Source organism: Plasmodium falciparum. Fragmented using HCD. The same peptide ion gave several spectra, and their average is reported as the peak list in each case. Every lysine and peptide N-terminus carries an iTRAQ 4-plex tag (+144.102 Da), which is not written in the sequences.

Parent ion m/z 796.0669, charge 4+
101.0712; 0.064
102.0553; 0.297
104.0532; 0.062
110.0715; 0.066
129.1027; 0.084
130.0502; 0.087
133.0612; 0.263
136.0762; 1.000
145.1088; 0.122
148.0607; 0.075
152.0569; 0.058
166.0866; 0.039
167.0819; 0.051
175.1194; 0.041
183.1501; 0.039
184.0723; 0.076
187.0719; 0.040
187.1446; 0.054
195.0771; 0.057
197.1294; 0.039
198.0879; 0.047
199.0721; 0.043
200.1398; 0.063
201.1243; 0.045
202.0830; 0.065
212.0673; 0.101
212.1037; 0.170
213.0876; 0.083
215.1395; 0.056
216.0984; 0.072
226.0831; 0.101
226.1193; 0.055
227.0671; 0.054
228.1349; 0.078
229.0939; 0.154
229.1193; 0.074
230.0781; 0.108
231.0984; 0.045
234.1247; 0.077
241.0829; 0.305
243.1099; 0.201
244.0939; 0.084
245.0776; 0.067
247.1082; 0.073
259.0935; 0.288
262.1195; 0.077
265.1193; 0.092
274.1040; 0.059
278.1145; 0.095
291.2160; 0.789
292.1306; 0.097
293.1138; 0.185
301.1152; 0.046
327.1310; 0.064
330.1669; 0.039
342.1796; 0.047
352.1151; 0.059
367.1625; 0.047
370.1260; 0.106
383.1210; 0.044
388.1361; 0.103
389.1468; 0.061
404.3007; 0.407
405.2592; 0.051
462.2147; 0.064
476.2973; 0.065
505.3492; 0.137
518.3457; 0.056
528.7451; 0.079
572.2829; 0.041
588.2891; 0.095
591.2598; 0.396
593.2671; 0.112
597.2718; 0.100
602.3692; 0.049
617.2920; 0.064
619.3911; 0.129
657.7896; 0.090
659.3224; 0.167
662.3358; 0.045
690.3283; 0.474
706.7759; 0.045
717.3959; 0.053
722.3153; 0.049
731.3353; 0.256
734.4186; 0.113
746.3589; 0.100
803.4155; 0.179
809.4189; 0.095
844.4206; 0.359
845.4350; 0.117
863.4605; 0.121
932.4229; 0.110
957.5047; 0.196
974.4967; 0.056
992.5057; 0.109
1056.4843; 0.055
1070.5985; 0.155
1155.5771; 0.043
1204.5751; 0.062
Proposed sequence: EGMEVLS[+79.9663]S[+79.9663]DEEEEEEYEEDNTLK [90%]
Bonds covered: 12 of 22
Protein's organism: Plasmodium falciparum
Residues the ladder does not order: E1-M3, S7-E15
Peak labels: 136.0762 -> imm(Y) | 291.2160 -> y(1) | 690.3283 -> b(5) | 404.3007 -> y(2) | 591.2598 -> b(4) | 102.0553 -> imm(E) | 803.4155 -> b(6) | 505.3492 -> y(3) | 619.3911 -> y(4) | 145.1088 -> whole tag | 863.4605 -> y(6) | 734.4186 -> y(5) | 992.5057 -> y(7) | 370.1260 -> internal EEE-H2O | 388.1361 -> internal EEE | 462.2147 -> b(3) | 104.0532 -> imm(M) | 974.4967 -> y(7)-H2O | 717.3959 -> y(5)-NH3 | 602.3692 -> y(4)-NH3 | 662.3358 -> a(5) | 1155.5771 -> y(8)